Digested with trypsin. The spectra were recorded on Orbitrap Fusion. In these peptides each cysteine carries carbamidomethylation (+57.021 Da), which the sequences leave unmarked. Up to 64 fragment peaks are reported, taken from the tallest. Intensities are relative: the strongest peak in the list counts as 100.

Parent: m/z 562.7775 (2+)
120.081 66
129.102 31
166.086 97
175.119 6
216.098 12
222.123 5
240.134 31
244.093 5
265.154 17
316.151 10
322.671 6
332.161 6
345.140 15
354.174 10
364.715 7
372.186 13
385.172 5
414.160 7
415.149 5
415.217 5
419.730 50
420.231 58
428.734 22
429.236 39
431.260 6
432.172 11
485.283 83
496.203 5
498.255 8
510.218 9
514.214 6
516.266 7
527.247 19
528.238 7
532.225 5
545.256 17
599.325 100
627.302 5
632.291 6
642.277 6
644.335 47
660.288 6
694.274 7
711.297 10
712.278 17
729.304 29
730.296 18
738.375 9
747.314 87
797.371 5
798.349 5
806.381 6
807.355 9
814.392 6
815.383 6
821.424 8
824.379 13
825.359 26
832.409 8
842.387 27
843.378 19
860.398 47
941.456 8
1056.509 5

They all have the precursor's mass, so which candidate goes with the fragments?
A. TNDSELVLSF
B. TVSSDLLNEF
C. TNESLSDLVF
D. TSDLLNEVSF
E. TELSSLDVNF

C - TNESLSDLVF. Matched ions (b and y): 3 for A, 1 for B, 9 for C, 3 for D and 1 for E.

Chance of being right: 0.99
Peak identities: imm F (120.081), y1 (166.086), b2 (216.098), internal-NE (244.093), y2 (265.154), internal-LSD (316.151), b3 (345.140), b4-H2O (414.160), b4-NH3 (415.149), internal-SDLV (415.217), internal-LSDL (429.236), b4 (432.172), b5-H2O (527.247), b5 (545.256), b6 (632.291), b7-H2O (729.304), b7 (747.314), a8 (832.409), b8-H2O (842.387), b8-NH3 (843.378), b8 (860.398), b9-H2O (941.456)